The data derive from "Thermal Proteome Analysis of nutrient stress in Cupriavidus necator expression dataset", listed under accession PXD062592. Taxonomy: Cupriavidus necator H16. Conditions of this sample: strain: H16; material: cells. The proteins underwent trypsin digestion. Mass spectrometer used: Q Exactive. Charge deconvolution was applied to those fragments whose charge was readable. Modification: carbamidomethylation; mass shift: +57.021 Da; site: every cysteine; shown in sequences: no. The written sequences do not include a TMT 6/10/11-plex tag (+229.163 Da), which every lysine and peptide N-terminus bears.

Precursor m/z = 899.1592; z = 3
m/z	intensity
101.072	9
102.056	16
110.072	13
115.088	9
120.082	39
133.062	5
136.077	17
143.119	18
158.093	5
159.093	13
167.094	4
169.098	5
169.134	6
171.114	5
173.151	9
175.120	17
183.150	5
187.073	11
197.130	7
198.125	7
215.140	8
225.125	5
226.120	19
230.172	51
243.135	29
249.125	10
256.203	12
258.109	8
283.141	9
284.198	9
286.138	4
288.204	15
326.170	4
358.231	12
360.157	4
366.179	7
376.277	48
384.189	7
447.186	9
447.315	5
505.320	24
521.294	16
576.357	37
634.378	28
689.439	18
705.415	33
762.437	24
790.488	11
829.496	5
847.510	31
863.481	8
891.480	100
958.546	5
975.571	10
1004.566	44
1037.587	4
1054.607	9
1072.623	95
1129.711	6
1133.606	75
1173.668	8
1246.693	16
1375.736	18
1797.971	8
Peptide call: QYLAGELELEFTPQGTLAEK - confident, 99%
Error: +1.3 ppm
Matched intensity: 82%
Bond coverage: 19 of 19
Organism: Cupriavidus necator
Measured neutral mass: 2694.456 Da
Peaks accounted for: 101.072 imm Q, 102.056 imm E, 120.082 imm F, 136.077 imm Y, 187.073 int(GE), 197.130 int(TL-18), 198.125 int(PQ-28), 215.140 int(TL), 225.125 int(EL-18), 226.120 int(PQ), 230.172 tag ion, 243.135 int(EL), 249.125 int(FT), 258.109 int(AGE), 283.141 int(PQG), 358.231 b1, 376.277 y1, 384.189 int(TPQG), 505.320 y2, 521.294 b2, 576.357 y3, 634.378 b3, 689.439 y4, 705.415 b4, 762.437 b5, 790.488 y5, 829.496 y6-18, 847.510 y6, 863.481 a6, 891.480 b6, 958.546 y7-17, 975.571 y7, 1004.566 b7, 1054.607 y8-18, 1072.623 y8, 1133.606 b8, 1173.668 y9, 1246.693 b9, 1375.736 b10